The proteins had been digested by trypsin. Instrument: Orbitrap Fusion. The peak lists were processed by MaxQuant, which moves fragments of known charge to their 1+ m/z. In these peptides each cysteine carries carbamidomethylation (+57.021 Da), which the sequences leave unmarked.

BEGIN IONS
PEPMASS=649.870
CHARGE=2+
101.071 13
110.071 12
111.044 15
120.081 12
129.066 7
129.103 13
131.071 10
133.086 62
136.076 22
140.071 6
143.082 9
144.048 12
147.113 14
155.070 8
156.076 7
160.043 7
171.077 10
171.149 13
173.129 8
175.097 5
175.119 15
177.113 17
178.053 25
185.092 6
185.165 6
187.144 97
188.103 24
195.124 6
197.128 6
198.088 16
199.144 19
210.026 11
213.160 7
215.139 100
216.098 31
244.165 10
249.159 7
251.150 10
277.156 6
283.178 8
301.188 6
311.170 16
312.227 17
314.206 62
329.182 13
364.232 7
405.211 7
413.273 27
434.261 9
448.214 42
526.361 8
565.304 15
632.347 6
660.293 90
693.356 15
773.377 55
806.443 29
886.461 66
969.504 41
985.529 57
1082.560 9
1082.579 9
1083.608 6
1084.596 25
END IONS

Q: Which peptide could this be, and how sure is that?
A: TIVVILPDSGER - 99%

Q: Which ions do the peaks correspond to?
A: 215.139 is b(2) | 187.144 is a(2) | 660.293 is y(6) | 886.461 is y(8) | 314.206 is b(3) | 985.529 is y(9) | 773.377 is y(7) | 448.214 is y(4) | 413.273 is b(4) | 1084.596 is y(10) | 199.144 is int(VV) | 312.227 is int(IVV) | 175.119 is y(1) | 171.149 is int(VV-CO) | 526.361 is b(5) | 213.160 is int(IV) | 185.165 is int(IV-CO) | 197.128 is b(2)-H2O

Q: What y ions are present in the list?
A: y1, y4, y6, y7, y8, y9 and y10.

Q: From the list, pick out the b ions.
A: b2, b3, b4 and b5.